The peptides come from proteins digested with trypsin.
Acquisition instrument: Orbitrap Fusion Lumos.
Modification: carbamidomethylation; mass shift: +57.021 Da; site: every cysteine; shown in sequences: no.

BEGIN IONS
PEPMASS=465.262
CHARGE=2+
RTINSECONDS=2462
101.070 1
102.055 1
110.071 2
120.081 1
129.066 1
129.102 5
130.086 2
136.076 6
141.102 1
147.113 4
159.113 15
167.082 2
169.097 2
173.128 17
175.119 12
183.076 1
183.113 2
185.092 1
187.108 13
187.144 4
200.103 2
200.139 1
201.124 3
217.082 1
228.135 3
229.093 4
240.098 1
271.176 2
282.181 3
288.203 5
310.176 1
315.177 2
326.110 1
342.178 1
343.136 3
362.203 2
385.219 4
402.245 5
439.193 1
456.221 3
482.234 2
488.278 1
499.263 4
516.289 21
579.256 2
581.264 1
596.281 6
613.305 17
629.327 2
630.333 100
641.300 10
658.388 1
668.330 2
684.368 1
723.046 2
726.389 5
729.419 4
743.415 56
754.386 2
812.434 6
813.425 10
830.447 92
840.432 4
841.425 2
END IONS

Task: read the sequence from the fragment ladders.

Charge 2+ and m/z 465.262 put the neutral mass of the precursor at 928.509 Da.

With water plus a proton (19.018) as the starting point, the y ladder from the C-terminus reads:
y1 175.119: +156.101 = R
y2 288.203: +113.084 = L/I
y3 402.245: +114.042 = N
y4 516.289: +114.044 = N
y5 630.333: +114.044 = N
y6 743.415: +113.082 = L/I
y7 830.447: +87.032 = S
Subtracting the last y ion from MH+: 99.07 = V

matched_peptide = VSINNNLR; calculated_mass = 928.509 Da. These steps cannot tell L from I.

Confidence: 99%
Peak assignments: 175.119 -> y1; 288.203 -> y2; 402.245 -> y3; 516.289 -> y4; 630.333 -> y5; 743.415 -> y6; 830.447 -> y7; 187.108 -> b2; 271.176 -> y2-NH3; 385.219 -> y3-NH3; 499.263 -> y4-NH3; 613.305 -> y5-NH3; 726.389 -> y6-NH3; 812.434 -> y7-H2O; 813.425 -> y7-NH3; 169.097 -> b2-H2O; 282.181 -> b3-H2O; 159.113 -> a2; 173.128 -> internal SI-CO; 183.113 -> internal SI-H2O; 200.139 -> internal IN-CO; 201.124 -> internal SI; 228.135 -> internal IN; 229.093 -> internal NN; 342.178 -> internal INN; 343.136 -> internal NNN; 456.221 -> internal INNN